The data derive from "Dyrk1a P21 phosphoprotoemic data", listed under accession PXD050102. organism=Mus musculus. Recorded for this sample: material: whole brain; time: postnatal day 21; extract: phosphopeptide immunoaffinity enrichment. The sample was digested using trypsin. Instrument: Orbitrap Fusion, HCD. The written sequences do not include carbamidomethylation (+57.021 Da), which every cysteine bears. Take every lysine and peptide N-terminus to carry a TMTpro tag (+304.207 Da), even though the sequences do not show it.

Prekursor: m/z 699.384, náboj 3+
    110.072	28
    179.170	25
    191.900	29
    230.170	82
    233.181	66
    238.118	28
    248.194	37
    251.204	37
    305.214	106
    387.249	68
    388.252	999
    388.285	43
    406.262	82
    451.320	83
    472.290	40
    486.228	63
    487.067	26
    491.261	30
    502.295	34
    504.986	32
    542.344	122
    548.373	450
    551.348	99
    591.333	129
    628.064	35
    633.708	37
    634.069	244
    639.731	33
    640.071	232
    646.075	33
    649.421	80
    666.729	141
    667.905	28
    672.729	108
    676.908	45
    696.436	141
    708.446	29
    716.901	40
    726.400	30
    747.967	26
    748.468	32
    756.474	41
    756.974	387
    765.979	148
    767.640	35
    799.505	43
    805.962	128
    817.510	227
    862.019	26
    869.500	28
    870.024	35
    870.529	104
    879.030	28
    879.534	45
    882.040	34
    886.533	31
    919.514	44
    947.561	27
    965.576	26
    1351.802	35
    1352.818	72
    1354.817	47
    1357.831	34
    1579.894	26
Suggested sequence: T(+79.97)PPKS(+79.97)PATPK, probability 0.99
PTMs: phosphorylation on T1 and phosphorylation on S5
Molecular formula: C70[13C]21H155N15[15N]6O29P2
Calculated monoisotopic mass: 2095.1301 Da
Explained intensity: 33%
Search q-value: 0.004
Source protein: Microtubule-associated protein 2 (Map2, P20357)
Location: 1650-1659
Species: Mus musculus
Neutral mass: 2095.130 Da
Order taken from the database: P2-S5, P6-A7
Peak identities: 451.320: y1, 548.373: y2, 649.421: y3, 817.510: y5, 805.962: y9(2+), 486.228: b1, 799.505: y5-H2O, 886.533: y6-H3PO4, 708.446: y8-H3PO4(2+), 756.974: y9-H3PO4(2+), 591.333: b5-H3PO4(2+), 666.729: parent-H3PO4(3+), 305.214: whole tag